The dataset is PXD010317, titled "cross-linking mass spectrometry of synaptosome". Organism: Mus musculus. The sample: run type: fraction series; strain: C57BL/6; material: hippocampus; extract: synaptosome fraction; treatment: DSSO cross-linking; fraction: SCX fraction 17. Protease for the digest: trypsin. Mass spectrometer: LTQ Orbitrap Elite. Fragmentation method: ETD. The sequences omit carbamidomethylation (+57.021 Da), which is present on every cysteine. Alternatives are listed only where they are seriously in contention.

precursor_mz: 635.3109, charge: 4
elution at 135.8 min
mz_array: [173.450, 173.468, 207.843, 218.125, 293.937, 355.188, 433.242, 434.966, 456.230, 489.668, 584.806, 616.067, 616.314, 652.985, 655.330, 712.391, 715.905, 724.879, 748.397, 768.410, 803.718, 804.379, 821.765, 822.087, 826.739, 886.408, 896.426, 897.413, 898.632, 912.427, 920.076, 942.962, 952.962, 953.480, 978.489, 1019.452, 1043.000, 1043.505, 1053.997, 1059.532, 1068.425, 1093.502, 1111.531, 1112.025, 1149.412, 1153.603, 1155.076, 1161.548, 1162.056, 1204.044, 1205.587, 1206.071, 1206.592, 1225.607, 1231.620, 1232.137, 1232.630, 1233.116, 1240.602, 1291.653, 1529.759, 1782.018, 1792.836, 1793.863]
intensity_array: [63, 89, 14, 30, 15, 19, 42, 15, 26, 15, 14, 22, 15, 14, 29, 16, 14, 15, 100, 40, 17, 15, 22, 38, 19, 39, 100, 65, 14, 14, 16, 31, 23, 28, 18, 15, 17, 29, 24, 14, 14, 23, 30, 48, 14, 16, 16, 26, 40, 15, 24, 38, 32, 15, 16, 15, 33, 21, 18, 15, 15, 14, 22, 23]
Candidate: ITSNAMINACRDFLM[Oxidation]LAQTHSK
Posterior probability: 0.99
Lower-ranked matches: none in contention
Elemental formula: C106H176N32O34S3 | Error: -1.7 ppm | Explained intensity: 38% | Cleavages seen: 11 of 21 | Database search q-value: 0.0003 | From protein: Oxysterol-binding protein 1 (Osbp, Q3B7Z2) | Protein positions: 265-286 | Taxon: Mus musculus | Residues whose order the peaks leave open: I1-N4, A5-M6, N8-C10, R11-M15
Interpreted peaks: 218.125 is z2+ | 355.188 is z3+ | 433.242 is c4+ | 456.230 is z4+ | 655.330 is z6+ | 748.397 is c7+ | 768.410 is z7+ | 803.718 is c21+++ | 886.408 is c15++ | 896.426 is z15++ | 942.962 is c16++ | 952.962 is z16++ | 978.489 is c17++ | 1053.997 is z18++ | 1093.502 is c10+ | 1161.548 is c20++ | 1162.056 is c20++ isotope | 1792.836 is z15+H+